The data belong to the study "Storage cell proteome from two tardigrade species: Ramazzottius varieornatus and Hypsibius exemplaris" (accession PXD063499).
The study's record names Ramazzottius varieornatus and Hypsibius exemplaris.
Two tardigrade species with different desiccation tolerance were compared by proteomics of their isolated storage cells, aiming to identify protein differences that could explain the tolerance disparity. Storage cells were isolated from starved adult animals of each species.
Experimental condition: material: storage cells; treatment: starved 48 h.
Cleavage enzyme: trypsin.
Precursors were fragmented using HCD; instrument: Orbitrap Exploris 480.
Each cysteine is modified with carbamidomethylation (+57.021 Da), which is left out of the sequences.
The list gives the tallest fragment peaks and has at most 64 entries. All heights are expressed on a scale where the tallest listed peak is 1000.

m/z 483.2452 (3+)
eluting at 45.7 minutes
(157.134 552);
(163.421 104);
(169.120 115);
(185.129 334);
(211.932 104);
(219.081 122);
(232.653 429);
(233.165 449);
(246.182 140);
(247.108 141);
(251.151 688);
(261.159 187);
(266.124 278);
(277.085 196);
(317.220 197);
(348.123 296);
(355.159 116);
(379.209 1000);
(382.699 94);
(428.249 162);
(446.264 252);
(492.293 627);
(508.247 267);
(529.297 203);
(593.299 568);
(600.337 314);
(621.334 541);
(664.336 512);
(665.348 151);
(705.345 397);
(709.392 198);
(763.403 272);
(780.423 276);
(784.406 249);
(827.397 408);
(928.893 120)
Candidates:
  IHQIEYAM(+15.99)EAVK, fair
  LHQIEYAM(+15.99)EAVK, speculative
Observed mass: 1446.714 Da
Annotation (best match): 219.081 -> internal-AM(+15.99), 246.182 -> y2, 251.151 -> b2, 266.124 -> internal-HQ, 277.085 -> internal-M(+15.99)E, 317.220 -> y3, 348.123 -> internal-AM(+15.99)E, 379.209 -> b3, 428.249 -> y4-H2O, 446.264 -> y4, 492.293 -> b4, 529.297 -> y5-CH4SO, 593.299 -> y5, 600.337 -> y6-CH4SO, 621.334 -> b5, 664.336 -> y6, 763.403 -> y7-CH4SO, 784.406 -> b6, 827.397 -> y7